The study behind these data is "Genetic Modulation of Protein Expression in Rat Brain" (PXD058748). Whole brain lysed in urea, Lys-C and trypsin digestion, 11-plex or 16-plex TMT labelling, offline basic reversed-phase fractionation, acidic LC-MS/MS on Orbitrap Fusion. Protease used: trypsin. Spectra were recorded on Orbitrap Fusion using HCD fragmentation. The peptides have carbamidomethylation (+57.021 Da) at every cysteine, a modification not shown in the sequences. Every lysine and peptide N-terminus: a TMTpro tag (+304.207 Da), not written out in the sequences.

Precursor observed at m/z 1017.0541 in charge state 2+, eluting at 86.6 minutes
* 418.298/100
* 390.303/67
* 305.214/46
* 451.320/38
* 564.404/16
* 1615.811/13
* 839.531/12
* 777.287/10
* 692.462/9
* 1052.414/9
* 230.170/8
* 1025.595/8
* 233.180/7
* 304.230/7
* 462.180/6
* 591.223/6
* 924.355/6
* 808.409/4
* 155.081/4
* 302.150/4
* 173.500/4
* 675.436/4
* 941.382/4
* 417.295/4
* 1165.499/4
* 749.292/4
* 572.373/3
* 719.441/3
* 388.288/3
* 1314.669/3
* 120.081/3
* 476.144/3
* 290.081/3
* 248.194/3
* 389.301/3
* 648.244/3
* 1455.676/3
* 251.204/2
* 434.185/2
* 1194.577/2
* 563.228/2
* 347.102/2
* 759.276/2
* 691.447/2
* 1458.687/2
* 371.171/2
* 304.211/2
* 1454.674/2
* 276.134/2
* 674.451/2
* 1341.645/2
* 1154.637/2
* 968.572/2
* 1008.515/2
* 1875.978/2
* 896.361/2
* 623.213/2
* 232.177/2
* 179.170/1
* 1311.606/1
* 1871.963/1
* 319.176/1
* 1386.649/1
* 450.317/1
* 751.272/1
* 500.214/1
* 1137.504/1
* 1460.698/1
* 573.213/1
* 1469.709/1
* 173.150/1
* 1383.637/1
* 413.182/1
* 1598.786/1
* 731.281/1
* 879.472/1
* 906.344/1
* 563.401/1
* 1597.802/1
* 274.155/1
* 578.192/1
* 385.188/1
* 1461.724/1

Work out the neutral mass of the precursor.
A neutral mass of 2032.094 Da follows from (m/z − 1.00728) × 2.

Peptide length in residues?
12 residues.

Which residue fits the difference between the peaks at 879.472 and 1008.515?
The gap comes to 129.043. The residue that fits is glutamate (E), residue mass 129.043.

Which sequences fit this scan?
IPGFCEGEFQIK
Chance of being right: 99%

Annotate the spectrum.
y1	451.320
y2	564.404
y3	692.462
y4	839.531
y5	968.572
y6	1025.595
y7	1154.637
y8	1314.669
y9	1461.724
y11	1615.811
y11^2+	808.409
b1	418.298
b3	572.373
b4	719.441
b5	879.472
b6	1008.515
b8	1194.577
b9	1341.645
b10	1469.709
y3-18	674.451
y3-17	675.436
y11-18	1597.802
y11-17	1598.786
a1	390.303
a4	691.447
int(PG)	155.081
int(FQ)	276.134
int(CE)	290.081
int(PGF)	302.150
int(CEG)	347.102
int(PGFC)	462.180
int(CEGE)	476.144
int(PGFCE)	591.223
int(PGFCEG)	648.244
immonium F	120.081
intact tag	305.214

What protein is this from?
Serine incorporator 3 (Serinc3, Q5U2V2), residues 68 to 79.

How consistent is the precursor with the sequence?
The m/z calculates to 1017.0547, so the error is -0.6 ppm.